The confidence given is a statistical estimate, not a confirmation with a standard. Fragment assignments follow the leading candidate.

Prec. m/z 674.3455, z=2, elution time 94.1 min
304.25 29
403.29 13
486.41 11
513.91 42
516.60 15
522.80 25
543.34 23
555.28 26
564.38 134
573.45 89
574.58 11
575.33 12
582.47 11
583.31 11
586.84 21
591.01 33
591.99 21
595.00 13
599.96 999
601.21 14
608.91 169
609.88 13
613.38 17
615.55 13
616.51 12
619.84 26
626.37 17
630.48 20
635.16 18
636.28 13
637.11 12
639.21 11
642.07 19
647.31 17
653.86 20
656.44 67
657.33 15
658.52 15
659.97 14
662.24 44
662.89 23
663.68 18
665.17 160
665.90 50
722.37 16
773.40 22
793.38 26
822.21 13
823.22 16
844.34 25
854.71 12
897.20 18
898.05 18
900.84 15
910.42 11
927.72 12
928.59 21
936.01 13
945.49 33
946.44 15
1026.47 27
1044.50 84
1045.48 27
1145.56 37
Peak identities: 304.25 = y3, 555.28 = b5, 665.17 = precursor-H2O^2, 773.40 = b7, 793.38 = y8, 844.34 = b8, 945.49 = b9, 946.44 = b9 M+1, 1026.47 = b10-H2O, 1044.50 = b10, 1045.48 = b10 M+1, 1145.56 = b11
Best candidate: TPEQVAM(+15.99)ATVTAL, 99%
Matched intensity: 18%; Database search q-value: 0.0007; From protein: Fructose-bisphosphate aldolase B (ALDOB, P05062); Observed mass: 1346.676 Da; Order not shown by the fragments: T1-V5, A6-M7, A12-L13

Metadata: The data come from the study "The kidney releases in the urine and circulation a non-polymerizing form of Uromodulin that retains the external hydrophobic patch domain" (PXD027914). The specimen is from Homo sapiens. Sample details: method: Orbitrap Fusion Lumos, chymotrypsin digest, CID. Digestion enzyme: chymotrypsin. Dissociation method: CID. Fragment masses are of low resolution, good to about 0.5 m/z.